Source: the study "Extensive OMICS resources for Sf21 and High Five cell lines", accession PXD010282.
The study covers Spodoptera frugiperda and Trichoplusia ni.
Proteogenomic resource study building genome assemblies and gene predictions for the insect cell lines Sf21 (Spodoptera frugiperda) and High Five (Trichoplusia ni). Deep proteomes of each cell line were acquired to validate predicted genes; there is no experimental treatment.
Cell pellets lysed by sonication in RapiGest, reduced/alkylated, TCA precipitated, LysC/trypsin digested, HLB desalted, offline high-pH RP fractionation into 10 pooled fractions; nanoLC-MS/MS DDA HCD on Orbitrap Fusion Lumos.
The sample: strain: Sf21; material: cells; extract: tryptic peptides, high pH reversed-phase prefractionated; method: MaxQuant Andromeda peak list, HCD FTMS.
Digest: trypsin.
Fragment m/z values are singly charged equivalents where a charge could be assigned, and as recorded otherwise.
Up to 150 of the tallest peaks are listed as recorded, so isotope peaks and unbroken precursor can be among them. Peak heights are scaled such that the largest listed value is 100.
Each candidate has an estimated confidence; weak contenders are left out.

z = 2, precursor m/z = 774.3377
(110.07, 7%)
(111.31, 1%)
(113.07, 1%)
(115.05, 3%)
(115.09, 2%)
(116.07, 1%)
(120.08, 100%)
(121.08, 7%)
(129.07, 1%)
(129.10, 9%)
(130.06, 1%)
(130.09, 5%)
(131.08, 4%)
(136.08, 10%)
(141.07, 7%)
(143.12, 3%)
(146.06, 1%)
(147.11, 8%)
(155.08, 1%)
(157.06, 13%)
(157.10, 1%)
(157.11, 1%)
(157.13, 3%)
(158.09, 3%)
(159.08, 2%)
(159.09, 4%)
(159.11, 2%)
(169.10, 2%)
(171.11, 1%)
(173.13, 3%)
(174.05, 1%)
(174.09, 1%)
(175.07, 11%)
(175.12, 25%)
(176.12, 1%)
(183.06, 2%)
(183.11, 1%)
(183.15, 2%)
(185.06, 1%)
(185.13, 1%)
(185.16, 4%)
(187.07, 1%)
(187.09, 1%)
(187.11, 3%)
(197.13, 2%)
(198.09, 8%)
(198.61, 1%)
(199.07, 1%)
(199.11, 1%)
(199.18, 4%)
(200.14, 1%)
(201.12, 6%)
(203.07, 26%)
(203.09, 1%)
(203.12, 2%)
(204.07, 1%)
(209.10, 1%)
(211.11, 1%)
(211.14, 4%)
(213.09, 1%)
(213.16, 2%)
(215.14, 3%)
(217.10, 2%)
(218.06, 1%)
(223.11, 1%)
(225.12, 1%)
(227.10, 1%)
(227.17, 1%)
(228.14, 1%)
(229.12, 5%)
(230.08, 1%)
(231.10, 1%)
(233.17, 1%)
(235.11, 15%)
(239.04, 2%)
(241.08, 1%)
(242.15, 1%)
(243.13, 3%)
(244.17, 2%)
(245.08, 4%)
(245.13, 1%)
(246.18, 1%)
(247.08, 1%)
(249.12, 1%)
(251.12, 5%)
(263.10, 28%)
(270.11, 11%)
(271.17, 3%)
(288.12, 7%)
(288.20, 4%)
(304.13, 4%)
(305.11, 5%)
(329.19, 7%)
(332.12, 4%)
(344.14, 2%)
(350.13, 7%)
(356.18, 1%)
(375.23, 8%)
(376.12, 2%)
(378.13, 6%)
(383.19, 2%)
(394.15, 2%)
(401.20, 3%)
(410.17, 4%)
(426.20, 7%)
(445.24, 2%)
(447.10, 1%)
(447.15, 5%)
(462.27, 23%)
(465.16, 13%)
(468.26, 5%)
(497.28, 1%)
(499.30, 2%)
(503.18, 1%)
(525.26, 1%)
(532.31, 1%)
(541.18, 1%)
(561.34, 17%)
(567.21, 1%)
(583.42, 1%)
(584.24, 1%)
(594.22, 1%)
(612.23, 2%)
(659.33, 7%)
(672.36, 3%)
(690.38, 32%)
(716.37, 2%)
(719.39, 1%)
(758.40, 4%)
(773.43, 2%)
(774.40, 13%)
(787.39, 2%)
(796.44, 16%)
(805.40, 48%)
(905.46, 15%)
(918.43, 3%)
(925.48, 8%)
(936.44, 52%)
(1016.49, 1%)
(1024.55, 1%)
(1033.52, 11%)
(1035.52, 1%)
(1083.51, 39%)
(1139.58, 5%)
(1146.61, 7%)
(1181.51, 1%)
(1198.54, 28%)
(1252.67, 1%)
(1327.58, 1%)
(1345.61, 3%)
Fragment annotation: 120.08 imm. F, 936.44 y8+, 805.40 y7+, 1083.51 y9+, 690.38 y6+, 263.10 int(DF), 1198.54 y10+, 203.07 b2+, 175.12 y1+, 462.27 y4+, 561.34 y5+, 235.11 int(DF-CO), 465.16 b4+, 175.07 a2+, 375.23 y3+, 350.13 b3+, 121.08 imm. F M+1, 378.13 int(DFD), 201.12 int(SL), 229.12 int(EV), 288.20 y2+, 410.17 int(FDF), 332.12 b3-H2O+, 245.08 int(DE), 158.09 y1-NH3+, 187.11 int(VS), 173.13 int(SL-CO), 1345.61 y11+, 271.17 y2-NH3+, 918.43 y8-H2O+, 672.36 y6-H2O+, 344.14 int(DEV), 376.12 int(MDE), 445.24 y4-NH3+, 394.15 int(DFM), 159.11 int(VS-CO), 169.10 int(VS-H2O), 612.23 b5+, 787.39 y7-H2O+, 176.12 y1+ M+1, 183.11 int(SL-H2O), 594.22 b5-H2O+, 584.24 a5+, 211.11 int(EV-H2O), 1181.51 y10-NH3+, 204.07 b2+ M+1, 247.08 int(MD), 157.11 y1-H2O+, 185.06 b2-H2O+
Plausible peptides:
* SDFDFMDEVSSLR (0.99)
Elemental formula: C66H98N16O25S | Error: -0.1 ppm | Share of listed intensity explained: 63% | Backbone bonds with an ion: 11 of 12 | Observed mass: 1546.661 Da